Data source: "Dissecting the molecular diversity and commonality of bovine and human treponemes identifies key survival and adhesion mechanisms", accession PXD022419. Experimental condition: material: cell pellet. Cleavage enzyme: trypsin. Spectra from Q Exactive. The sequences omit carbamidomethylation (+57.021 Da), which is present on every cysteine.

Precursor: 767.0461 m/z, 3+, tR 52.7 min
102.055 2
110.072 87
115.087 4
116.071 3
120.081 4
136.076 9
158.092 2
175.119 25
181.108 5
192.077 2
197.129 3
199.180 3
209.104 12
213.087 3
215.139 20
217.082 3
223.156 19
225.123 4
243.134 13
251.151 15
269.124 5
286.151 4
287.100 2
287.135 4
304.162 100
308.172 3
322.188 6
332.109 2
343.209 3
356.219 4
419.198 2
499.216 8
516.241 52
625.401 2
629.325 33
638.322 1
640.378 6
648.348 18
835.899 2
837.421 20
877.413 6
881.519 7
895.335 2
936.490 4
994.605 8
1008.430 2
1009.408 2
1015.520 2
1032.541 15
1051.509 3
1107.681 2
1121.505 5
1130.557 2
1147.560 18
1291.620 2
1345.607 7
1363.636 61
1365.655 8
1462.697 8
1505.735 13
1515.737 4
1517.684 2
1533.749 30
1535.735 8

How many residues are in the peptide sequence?
It has 19 residues.

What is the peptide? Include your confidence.
ELLLREYDDTDVAHLPDER (99%)

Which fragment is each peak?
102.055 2 a1
110.072 87 imm. H
115.087 4 none
116.071 3 none
120.081 4 none
136.076 9 imm. Y
158.092 2 y1-NH3
175.119 25 y1
181.108 5 internal-AH-CO
192.077 2 none
197.129 3 none
199.180 3 none
209.104 12 internal-AH
213.087 3 internal-PD
215.139 20 a2
217.082 3 internal-DT
223.156 19 internal-HL-CO
225.123 4 b2-H2O
243.134 13 b2
251.151 15 internal-HL
269.124 5 none
286.151 4 y2-H2O
287.100 2 none
287.135 4 y2-NH3
304.162 100 y2
308.172 3 internal-VAH
322.188 6 internal-AHL
332.109 2 internal-DDT
343.209 3 none
356.219 4 b3
419.198 2 none
499.216 8 y4-NH3
516.241 52 y4
625.401 2 b5
629.325 33 y5
638.322 1 none
640.378 6 none
648.348 18 none
835.899 2 b14++
837.421 20 y7
877.413 6 none
881.519 7 none
895.335 2 none
936.490 4 y8
994.605 8 none
1008.430 2 none
1009.408 2 none
1015.520 2 b8-NH3
1032.541 15 b8
1051.509 3 y9
1107.681 2 none
1121.505 5 none
1130.557 2 none
1147.560 18 b9
1291.620 2 none
1345.607 7 none
1363.636 61 b11
1365.655 8 none
1462.697 8 b12
1505.735 13 none
1515.737 4 b13-H2O
1517.684 2 none
1533.749 30 b13
1535.735 8 none

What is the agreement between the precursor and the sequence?
The theoretical m/z is 767.0449, which gives an error of +1.6 ppm.

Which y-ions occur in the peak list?
y1, y2, y4, y5, y7, y8 and y9.

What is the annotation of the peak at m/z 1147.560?
m/z 1147.560 is identified as b9, representing the first 9 residues (ELLLREYDD), charge 1+.

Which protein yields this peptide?
Cytochrome C oxidase subunit II (cfpA, A0A0B7GZM6, Treponema phagedenis), residues 367 to 385.